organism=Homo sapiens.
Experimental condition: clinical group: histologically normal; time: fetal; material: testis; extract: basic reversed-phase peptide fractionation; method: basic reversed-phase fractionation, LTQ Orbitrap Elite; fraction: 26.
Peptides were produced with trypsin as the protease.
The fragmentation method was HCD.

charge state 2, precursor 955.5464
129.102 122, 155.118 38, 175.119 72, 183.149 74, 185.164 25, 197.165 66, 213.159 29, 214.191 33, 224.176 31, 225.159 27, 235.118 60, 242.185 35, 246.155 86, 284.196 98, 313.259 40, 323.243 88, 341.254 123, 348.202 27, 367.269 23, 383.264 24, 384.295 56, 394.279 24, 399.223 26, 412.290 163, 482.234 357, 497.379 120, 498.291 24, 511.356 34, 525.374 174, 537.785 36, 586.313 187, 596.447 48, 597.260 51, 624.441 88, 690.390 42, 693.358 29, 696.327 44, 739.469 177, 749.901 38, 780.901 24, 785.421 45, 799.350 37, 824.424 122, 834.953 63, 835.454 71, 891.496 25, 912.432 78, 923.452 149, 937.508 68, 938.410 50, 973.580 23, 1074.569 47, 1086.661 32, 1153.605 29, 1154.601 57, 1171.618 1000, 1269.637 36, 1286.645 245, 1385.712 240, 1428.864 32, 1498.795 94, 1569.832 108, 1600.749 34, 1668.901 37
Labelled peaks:
175.119 y1 +R
482.234 y4 +SGY
597.260 y5 +D
696.327 y6 +V
824.424 y7 +K
937.508 y8 +I
1074.569 y9 +H
537.785 y9^2
1171.618 y10 +P
586.313 y10^2
1286.645 y11 +D
1385.712 y12 +V
693.358 y12^2
1498.795 y13 +I
749.901 y13^2
1569.832 y14 +A
785.421 y14^2
1668.901 y15 +V
834.953 y15^2
891.496 y16^2 +L
242.185 b2 +KL
341.254 b3 +V
412.290 b4 +A
525.374 b5 +I
624.441 b6 +V
739.469 b7 +D
973.580 b9 +PH
1086.661 b10 +I
1428.864 b13 +KVD
1153.605 y10-H2O
1154.601 y10-NH3
224.176 b2-H2O
225.159 b2-NH3
323.243 b3-H2O
394.279 b4-H2O
214.191 a2
313.259 a3
384.295 a4
497.379 a5
596.447 a6
185.164 int. LV-CO
213.159 int. LV
235.118 int. PH
284.196 int. LVA
348.202 int. PHI
383.264 int. VAIV
399.223 int. AIVD
690.390 int. PHIKVD
835.454 y15^2 iso1
Sequence: KLVAIVDPHIKVDSGYR
Probability correct: 99%
Also possible: -
Calculated mass: 1909.0785 Da
Backbone bonds with an ion: 14 of 16
Source protein: Neutral alpha-glucosidase AB (GANAB, Q14697)
Position in protein: 462-478
Species: Homo sapiens
Order taken from the database: S14-Y16